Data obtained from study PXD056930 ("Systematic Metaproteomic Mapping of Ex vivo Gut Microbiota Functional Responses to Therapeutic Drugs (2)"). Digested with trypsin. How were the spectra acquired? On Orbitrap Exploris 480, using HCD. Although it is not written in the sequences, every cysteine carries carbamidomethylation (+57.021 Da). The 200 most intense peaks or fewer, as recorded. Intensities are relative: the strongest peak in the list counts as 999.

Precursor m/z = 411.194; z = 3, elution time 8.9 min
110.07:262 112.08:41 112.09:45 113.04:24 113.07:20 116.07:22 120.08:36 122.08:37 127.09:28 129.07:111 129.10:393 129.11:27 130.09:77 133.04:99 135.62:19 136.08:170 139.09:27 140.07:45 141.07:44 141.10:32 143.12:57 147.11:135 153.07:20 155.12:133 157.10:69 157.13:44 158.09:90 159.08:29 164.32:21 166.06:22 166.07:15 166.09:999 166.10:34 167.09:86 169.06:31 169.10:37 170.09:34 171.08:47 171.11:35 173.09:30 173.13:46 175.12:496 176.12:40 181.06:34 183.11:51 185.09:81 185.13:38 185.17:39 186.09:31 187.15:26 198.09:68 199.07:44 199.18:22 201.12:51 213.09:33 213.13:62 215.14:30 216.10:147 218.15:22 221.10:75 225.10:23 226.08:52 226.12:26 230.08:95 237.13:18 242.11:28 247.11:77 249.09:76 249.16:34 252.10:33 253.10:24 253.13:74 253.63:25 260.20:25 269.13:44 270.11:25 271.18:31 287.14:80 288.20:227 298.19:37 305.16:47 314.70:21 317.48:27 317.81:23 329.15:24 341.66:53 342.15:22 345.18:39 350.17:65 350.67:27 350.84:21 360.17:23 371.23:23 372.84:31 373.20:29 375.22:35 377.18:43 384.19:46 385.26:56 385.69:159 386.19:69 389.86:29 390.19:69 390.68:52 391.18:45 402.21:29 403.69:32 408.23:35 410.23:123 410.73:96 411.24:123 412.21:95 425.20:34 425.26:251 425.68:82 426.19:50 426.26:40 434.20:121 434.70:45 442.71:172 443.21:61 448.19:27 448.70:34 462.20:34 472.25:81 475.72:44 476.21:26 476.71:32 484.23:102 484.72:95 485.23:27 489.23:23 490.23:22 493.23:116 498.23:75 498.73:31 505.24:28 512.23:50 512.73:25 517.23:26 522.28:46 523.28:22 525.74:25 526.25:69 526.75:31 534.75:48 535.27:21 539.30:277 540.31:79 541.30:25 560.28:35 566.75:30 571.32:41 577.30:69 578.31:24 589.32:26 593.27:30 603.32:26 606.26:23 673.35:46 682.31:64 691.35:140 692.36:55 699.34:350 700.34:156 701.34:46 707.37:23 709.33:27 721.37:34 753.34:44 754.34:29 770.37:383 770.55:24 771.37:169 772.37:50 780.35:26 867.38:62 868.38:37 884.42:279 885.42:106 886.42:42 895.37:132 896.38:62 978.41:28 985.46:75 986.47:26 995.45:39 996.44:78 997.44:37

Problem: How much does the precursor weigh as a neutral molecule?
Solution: 1230.560 Da, obtained as 3 × (m/z − 1.00728).

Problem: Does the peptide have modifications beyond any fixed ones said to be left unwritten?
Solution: Affirmative: oxidation on M2.

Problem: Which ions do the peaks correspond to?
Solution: immonium H (110.07); immonium R-NH3 (112.09); immonium R (129.11); immonium C(cam) (133.04); y(1)-NH3 (158.09); y(1) (175.12); y(1) iso1 (176.12); b(2)-CH4SO (183.11); NA internal (186.09); TN-H2O internal (198.09); y(3)++ (213.13); TN internal (216.10); M(ox)T-CO internal (221.10); b(2) (247.11); M(ox)T internal (249.09); TNA-H2O internal (269.13); y(2)-NH3 (271.18); TNA internal (287.14); y(2) (288.20); y(5)-NH3++ (341.66); y(5)++ (350.17); y(5)++ iso1 (350.67); y(6)-NH3++ (377.18); y(6)++ (385.69); y(6)++ iso1 (386.19); y(3)-NH3 (408.23); y(3) (425.26); y(3) iso1 (426.26); y(7)-NH3++ (434.20); y(7)++ (442.71); y(7)++ iso1 (443.21); b(4) (462.20); y(8)-H2O++ (484.23); y(8)-NH3++ (484.72); y(8)++ (493.23); y(4)-NH3 (522.28); y(9)-CH4SO++ (534.75); y(4) (539.30); y(4) iso1 (540.31); y(9)++ (566.75); y(5)-NH3 (682.31); y(5) (699.34); y(5) iso1 (700.34); y(5) iso2 (701.34); y(6)-NH3 (753.34); y(6)-NH3 iso1 (754.34); y(6) (770.37); y(6) iso1 (771.37); y(7)-NH3 (867.38); y(7)-NH3 iso1 (868.38); y(7) (884.42); y(7) iso1 (885.42); y(7) iso2 (886.42); y(8) (985.46); y(8) iso1 (986.47)

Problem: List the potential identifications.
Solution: VM(ox)TNACNHLR
Match confidence: 0.99

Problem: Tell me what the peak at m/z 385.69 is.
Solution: The ion y(6)++ gives the peak at m/z 385.69; it corresponds to the last 6 residues (ACNHLR), charge 2+.